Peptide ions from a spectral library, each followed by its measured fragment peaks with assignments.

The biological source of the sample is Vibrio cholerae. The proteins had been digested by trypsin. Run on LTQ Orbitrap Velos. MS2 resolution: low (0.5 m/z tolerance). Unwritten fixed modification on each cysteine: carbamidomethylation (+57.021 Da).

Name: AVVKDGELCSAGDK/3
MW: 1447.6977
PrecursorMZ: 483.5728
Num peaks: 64
143.00 3 a2
171.01 5 b2
270.02 1
276.05 1
319.10 9 y3
319.87 1
350.12 2
369.01 1
375.64 6 y7++
389.81 16
392.77 3
406.62 5 b8++
407.46 1
415.40 3
425.13 1
426.83 3
439.90 1
441.22 1
444.37 1
447.30 14
450.41 1
452.83 1
453.68 2
454.93 1
456.29 2
457.61 1
459.42 1
460.27 3
461.51 2
462.37 2
463.22 3
465.00 2
466.00 5
466.85 2
467.61 2
468.71 11 y9++
470.71 2
471.79 10
472.80 5
474.41 21
476.42 3
477.16 8 y5
516.79 2
526.14 1
530.22 2
556.85 2
565.84 2
590.42 7 y11++
602.04 1
619.02 1
630.43 2
631.04 9 y12-H2O++ or y12-NH3++
637.19 11 y6
638.25 2 y6 iso1
639.28 3
639.92 100 y12++
640.98 2
642.25 1
689.23 3 y13++
690.16 1
699.25 8 b7
700.31 3 b7 iso1
812.39 2 b8
813.34 1 b8 iso1
Assignment confidence: 99%

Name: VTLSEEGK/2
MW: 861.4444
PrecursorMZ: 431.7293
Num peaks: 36
128.05 4
138.01 2
155.21 1
173.04 13 a2
174.15 1
183.07 2
201.07 29 b2
202.06 2
204.07 3 y2
251.18 1
296.13 13 b3-H2O
297.09 2
320.95 1
331.63 4 y6++
333.12 2 y3
342.98 3
382.18 1
383.15 1
401.15 3 b4
402.20 1 b4 iso1
412.99 1
413.90 2
419.74 1
422.09 5
422.84 79 parent-H2O++
462.18 5 y4
530.24 1 b5
549.19 22 y5
550.17 5 y5 iso1
641.25 2
644.28 1
659.31 2 b6
662.30 100 y6
663.29 24 y6 iso1
763.34 12 y7
764.34 3 y7 iso1
Assignment confidence: 99%

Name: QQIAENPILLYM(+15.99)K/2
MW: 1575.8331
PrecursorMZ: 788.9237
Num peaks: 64
240.22 2 b2-NH3
294.23 3 y2
353.21 5 b3-NH3
424.14 9 b4-NH3
457.11 15 y3
552.32 5
553.17 6 b5-NH3
570.22 16 y4 or b5
571.40 4
640.15 2
641.77 2
660.83 4 y11++
667.18 4
683.34 9 y5
684.31 2 b6
710.80 2
725.30 2
727.61 2
732.27 3
737.41 2
738.81 2
741.13 2
745.69 3
746.78 2
747.64 3
748.40 30
752.61 2
756.84 2
758.63 4
761.61 2
762.97 2
767.22 5
770.45 2
771.29 15
772.00 9
772.75 3
774.56 2
775.29 2
777.10 5
780.09 100 parent-H2O++
781.24 3
837.89 3
869.14 2
876.47 3
877.57 4 b8-NH3
893.54 19 y7
894.44 7 b8
909.54 2
989.60 2
990.47 8
991.68 4
1007.60 17 y8 or b9
1008.69 12
1102.67 5 b10-H2O
1103.63 10 b10-NH3
1104.69 4 b10-NH3 iso1
1120.61 7 b10
1136.74 8 y9
1207.68 9 y10
1208.84 2 y10 iso1
1266.83 3
1267.88 2
1320.76 6 y11
1321.80 4 y11 iso1
Assignment confidence: 99%